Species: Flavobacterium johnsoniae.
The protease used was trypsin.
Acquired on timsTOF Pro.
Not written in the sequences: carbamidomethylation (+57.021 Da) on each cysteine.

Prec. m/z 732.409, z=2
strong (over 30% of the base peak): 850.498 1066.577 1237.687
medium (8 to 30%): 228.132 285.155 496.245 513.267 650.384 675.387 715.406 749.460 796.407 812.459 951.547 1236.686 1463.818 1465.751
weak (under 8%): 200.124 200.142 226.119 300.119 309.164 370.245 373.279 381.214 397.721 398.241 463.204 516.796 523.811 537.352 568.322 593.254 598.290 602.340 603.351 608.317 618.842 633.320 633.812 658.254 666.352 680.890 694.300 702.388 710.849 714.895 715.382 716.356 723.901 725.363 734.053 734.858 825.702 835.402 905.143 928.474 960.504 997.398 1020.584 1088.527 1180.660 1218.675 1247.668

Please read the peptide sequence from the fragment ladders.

Precursor: m/z 732.409; charge: 2+; neutral mass: 1462.803 Da.

y ladder, starting at 19.018 for water plus a proton, read from the C-terminus:
y? 373.279: +354.261 = residues left unassigned
y? 650.384: +277.105 = a gap that fits N + Y (order open)
y? 749.460: +99.076 = V
y? 850.498: +101.038 = T
y? 951.547: +101.049 = T
y? 1066.577: +115.030 = possibly D
y? 1236.686: +170.109 = a gap that fits A + V, or G + L/I (order open)
Final y -> MH+: 227.12 = a gap that fits A + R, or L/I + N, or Q + V (order open)

Series: b; read from: N-terminus; start: a proton (1.007):
b2 228.132: +227.125 = a gap that fits A + R, or L/I + N, or Q + V (order open)
b3 285.155: +57.023 = G
b4 398.241: +113.086 = L/I
b5 513.267: +115.026 = possibly D
b? 928.474: +415.207 = residues left unassigned

Joining the ladders at b 928.474 and y 650.384: 114.04 = N
Joining the ladders at b 928.474 and y 373.279: 163.06 = Y

Putting the steps together: [227.125]GL[115.026]TTVNY[354.261]. This is not a full sequence. Each L may be isoleucine.

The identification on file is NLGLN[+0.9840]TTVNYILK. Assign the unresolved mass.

Gap 227.125 -> NL (227.127)
Gap 115.026 -> N[+0.9840] (115.027)
Gap 354.261 -> ILK (354.263)
Total: 1462.803 Da calculated, 1462.803 Da from the precursor.

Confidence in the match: high
Peak annotations:
m/z 200.142: a2
m/z 228.132: b2
m/z 285.155: b3
m/z 370.245: a4
m/z 373.279: y3
m/z 381.214: b4-NH3
m/z 398.241: b4
m/z 496.245: b5-NH3
m/z 513.267: b5
m/z 618.842: y11++
m/z 650.384: y5
m/z 675.387: y12++
m/z 723.901: precursor-NH3++
m/z 749.460: y6
m/z 796.407: b8-H2O
m/z 850.498: y7
m/z 928.474: b9
m/z 951.547: y8
m/z 1066.577: y9
m/z 1218.675: y11-H2O
m/z 1236.686: y11